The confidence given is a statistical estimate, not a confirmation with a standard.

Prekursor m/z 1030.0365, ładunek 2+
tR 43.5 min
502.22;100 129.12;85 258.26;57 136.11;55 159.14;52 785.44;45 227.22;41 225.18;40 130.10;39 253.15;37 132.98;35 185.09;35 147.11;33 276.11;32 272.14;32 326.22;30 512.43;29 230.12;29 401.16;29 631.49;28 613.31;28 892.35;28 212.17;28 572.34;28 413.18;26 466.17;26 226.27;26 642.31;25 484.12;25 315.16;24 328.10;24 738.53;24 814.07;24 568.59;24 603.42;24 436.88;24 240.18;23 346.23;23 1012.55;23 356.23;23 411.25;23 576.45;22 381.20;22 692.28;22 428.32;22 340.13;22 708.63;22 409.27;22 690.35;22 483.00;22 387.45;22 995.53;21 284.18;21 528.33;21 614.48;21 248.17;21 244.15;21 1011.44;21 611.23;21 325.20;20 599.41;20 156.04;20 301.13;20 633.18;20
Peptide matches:
#1 DPLSAN(+0.98)HSLKPLPSVPEEK (good)
Mods: deamidation on N6
Calculated monoisotopic mass: 2058.0633 Da
Precursor error: -2.4 ppm
Cleavages seen: 7 of 18
Taxon: Homo sapiens
Precursor neutral mass: 2058.058 Da
Order not fixed by the main ion series: D1-L3, A5-K10, P11-L12, P13-V15, P16-E17
Fragment assignments:
147.11 y1
276.11 y2
502.22 y4
785.44 y7
995.53 y9
326.22 b3
413.18 b4
129.12 y1-H2O
466.17 b5-H2O
185.09 a2

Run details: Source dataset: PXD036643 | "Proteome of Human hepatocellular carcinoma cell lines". Derived from Homo sapiens. Recorded for this sample: run type: fraction series; strain: HCCLM3; material: cultured cells; health: hepatocellular carcinoma; medium: DMEM with 10% fetal bovine serum; extract: whole-cell lysate tryptic peptides, high-pH reversed-phase fractionated; fraction: 3. The peptides come from proteins digested with trypsin. Acquisition: HCD on Q Exactive HF. MS2 resolution: low (0.5 m/z tolerance).